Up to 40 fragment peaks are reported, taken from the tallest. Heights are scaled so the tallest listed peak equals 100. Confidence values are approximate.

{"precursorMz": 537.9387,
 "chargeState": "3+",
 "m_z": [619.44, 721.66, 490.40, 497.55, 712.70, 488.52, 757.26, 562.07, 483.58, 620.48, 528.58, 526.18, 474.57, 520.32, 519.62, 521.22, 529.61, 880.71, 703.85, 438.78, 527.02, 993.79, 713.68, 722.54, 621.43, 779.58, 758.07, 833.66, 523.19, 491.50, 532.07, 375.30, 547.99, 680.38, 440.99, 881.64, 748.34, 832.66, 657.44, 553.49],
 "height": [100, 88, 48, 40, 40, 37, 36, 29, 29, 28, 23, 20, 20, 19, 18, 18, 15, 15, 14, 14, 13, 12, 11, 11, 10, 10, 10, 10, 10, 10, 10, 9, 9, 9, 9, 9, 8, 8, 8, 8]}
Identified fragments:
375.30	y3 +SLR
490.40	y4 +D
619.44	y5 +E
833.66	y7 +TL
657.44	y11^2
721.66	y12^2 +Q
757.26	y13^2 +A
779.58	b7
880.71	b8 +T
440.99	b8^2
993.79	b9 +L
497.55	b9^2
562.07	b10^2 +E
712.70	y12-H2O^2
488.52	b9-H2O^2
491.50	y4 M+1
620.48	y5 M+1
881.64	b8 M+1
Plausible peptides:
1. VAQDHLDTLEDSLR: 0.99
Elemental formula: C67H110N20O26 | Monoisotopic mass: 1610.7900 Da | Precursor mass error: +2.6 ppm | Matched intensity: 64% | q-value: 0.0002

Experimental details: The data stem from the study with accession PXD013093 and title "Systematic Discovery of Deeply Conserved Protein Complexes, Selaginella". The biological source of the sample is Selaginella moellendorffii. Sample conditions: run type: fraction series; material: green tissue; extract: native protein extract, size exclusion chromatography; fraction: SEC fraction 03. Digestion protease: trypsin. Instrument used: Orbitrap Fusion Lumos. Fragment masses are of low resolution, good to about 0.5 m/z.